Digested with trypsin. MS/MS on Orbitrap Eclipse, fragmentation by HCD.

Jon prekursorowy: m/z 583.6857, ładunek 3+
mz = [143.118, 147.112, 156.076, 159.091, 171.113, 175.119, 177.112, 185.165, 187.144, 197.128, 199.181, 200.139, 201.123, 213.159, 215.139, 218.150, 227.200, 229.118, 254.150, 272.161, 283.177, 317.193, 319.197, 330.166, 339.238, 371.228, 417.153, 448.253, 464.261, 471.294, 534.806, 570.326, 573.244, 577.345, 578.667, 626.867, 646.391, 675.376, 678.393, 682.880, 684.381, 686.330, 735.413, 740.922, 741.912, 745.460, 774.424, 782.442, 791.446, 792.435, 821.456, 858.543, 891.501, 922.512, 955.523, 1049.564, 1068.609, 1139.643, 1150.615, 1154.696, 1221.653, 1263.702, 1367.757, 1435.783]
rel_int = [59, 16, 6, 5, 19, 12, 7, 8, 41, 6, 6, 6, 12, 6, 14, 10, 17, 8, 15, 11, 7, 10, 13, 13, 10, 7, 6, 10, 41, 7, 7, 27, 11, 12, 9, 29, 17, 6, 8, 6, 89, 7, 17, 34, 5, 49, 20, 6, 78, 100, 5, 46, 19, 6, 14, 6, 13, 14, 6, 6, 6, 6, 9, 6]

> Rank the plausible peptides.
KFIVTGVLVGGTIFAAR (prob. 0.99)

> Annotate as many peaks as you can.
792.435 = y8; 745.460 = b7; 858.543 = b8; 464.261 = y4; 774.424 = y8-18; 891.501 = y9; 735.413 = y7; 646.391 = b6; 254.150 = GTI-18 internal; 175.119 = y1; 577.345 = y5; 272.161 = GTI internal; 317.193 = y3; 678.393 = y6; 371.228 = IVTG internal; 471.294 = b4-17; 1154.696 = b12-18

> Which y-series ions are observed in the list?
y1, y3, y4, y5, y6, y7, y8 and y9.

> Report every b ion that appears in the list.
b6, b7 and b8.

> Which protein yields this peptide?
Peroxisomal biogenesis factor 3 (Pex3, Q9VUL8), residues 15 to 31.